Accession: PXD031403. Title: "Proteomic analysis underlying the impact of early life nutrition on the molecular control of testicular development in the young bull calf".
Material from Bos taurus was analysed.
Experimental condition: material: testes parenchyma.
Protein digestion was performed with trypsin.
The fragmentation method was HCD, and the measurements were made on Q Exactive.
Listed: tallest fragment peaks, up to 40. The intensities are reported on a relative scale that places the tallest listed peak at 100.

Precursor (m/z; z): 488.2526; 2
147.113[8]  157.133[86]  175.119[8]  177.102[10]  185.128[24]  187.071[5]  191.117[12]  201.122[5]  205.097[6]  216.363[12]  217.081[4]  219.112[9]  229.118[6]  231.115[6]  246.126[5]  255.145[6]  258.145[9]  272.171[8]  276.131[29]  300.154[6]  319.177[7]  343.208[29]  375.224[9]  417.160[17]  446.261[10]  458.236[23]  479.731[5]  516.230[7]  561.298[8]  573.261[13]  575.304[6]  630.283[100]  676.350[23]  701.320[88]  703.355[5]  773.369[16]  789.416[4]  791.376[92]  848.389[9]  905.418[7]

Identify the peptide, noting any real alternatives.
* ALDTEAVEK, 0.99

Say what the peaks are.
147.113 y1
157.133 a2
185.128 b2
258.145 y2-H2O
300.154 b3
375.224 y3
417.160 int. DTEA
446.261 y4
575.304 y5
676.350 y6
773.369 y7-H2O
791.376 y7

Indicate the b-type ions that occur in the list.
b2 and b3.

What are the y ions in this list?
y1, y3, y4, y5, y6 and y7.